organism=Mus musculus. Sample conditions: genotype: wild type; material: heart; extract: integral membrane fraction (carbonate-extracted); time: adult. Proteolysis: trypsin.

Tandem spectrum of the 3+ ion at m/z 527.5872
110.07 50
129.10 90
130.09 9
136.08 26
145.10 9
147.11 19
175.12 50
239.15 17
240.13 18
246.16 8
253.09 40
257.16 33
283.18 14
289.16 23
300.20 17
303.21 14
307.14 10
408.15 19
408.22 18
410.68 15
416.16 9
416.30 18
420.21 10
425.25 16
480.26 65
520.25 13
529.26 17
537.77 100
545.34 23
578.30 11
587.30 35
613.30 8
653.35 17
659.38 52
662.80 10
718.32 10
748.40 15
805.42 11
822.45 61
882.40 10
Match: KQC[Trioxidation]VDHYNEIKR (0.90)
Modifications: trioxidation on C3 | Precursor mass error: -1.0 ppm | Backbone bonds with an ion: 10 of 11 | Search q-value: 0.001 | Protein match: NADH dehydrogenase [ubiquinone] 1 alpha subcomplex subunit 10, mitochondrial (Ndufa10, Q99LC3) | Neutral mass: 1579.740 Da
Annotated peaks: {"537.77": "y8(2+)", "480.26": "y7(2+)", "822.45": "y6", "659.38": "y5", "110.07": "Imm-H", "175.12": "y1", "253.09": "int DH", "587.30": "y9(2+)", "257.16": "b2", "136.08": "Imm-Y", "545.34": "y4", "408.15": "b3", "240.13": "b2-NH3", "416.30": "y3", "529.26": "y8-NH3(2+)", "239.15": "b2-H2O", "303.21": "y2", "805.42": "y6-NH3", "578.30": "y9-H2O(2+)", "718.32": "y11-NH3(2+)", "662.80": "y10(2+)", "416.16": "int DHY"}